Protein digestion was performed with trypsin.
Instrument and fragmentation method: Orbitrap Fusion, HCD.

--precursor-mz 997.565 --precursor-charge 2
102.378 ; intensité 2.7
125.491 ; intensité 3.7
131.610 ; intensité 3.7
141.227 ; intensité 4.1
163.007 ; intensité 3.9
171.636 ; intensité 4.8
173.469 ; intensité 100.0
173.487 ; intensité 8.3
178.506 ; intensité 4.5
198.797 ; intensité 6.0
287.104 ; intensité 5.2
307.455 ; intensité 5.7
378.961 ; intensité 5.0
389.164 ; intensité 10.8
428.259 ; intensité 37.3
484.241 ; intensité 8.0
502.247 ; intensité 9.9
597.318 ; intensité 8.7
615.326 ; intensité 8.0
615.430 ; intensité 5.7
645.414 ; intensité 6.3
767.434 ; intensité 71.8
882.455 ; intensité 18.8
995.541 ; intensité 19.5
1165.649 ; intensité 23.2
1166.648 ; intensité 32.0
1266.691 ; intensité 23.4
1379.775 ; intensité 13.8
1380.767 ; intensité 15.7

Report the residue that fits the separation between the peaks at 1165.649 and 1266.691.
A residue mass of 101.048, that of threonine (T), matches the observed gap of 101.042.

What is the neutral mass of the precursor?
The expression (m/z − 1.00728) × 2 evaluates to 1993.115 Da.

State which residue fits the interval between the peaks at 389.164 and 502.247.
A gap of 113.083 fits leucine or isoleucine (L/I), residue mass 113.084.

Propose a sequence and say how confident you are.
#1 SSVDLLLTGLLDPLEPGVR: near certain, 99%

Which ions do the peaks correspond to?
{"389.164": "b4", "428.259": "y4", "484.241": "b5-H2O", "502.247": "b5", "597.318": "b6-H2O", "615.326": "b6", "767.434": "y7", "882.455": "y8", "995.541": "y9", "1165.649": "y11", "1166.648": "y11 isotope", "1266.691": "y12", "1379.775": "y13", "1380.767": "y13 isotope"}

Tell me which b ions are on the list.
b4, b5 and b6.

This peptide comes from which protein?
4F2 cell-surface antigen heavy chain (H4Q32_001802, A0ABQ8MIZ4), residues 189 to 207.

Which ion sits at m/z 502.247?
For m/z 502.247, the assignment is b5: the first 5 residues (SSVDL), charge 1+.